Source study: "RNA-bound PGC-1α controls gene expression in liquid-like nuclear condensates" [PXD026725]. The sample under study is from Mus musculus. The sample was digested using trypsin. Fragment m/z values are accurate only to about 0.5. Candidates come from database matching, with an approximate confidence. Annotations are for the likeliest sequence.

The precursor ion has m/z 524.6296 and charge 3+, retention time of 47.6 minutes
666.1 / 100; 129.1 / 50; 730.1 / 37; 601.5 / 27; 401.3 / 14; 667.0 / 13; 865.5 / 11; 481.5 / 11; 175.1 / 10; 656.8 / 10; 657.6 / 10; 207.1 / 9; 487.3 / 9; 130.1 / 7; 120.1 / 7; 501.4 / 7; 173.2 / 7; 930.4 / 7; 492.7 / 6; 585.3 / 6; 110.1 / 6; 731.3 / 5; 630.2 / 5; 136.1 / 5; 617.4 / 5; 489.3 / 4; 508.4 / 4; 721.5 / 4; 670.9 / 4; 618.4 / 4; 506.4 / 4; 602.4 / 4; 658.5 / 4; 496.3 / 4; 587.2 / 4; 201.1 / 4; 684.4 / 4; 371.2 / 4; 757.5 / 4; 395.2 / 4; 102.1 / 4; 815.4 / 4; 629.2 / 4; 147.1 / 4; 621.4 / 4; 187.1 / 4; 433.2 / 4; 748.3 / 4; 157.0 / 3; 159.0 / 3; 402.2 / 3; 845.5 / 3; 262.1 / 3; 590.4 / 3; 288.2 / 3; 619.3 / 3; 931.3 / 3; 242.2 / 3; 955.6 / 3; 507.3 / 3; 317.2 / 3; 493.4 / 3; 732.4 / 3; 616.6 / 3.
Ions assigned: y1 (175.1); b2 (242.2); y2 (288.2); b3 (371.2); y3 (401.3); y3 13C (402.2); y12+++ (487.3); y8++ (501.4); y10++ (601.5); y5 (617.4); y11-H2O++ (656.8); y11++ (666.1); y12++ (730.1); y7 (845.5); b8 (955.6)
Peptide: LKEAEREVTDLLR (prob. 0.99)
Modifications: none
Elemental formula: C67H118N20O23
Theoretical neutral mass: 1570.8679 Da
Share of listed intensity explained: 45%
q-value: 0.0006
Source protein: Laminin subunit gamma-1 (Lamc1, P02468)
Position in protein: 1073-1085
Taxon: Mus musculus
Neutral mass: 1570.867 Da
Residues the ladder does not order: A4-E5, E7-V8, T9-D10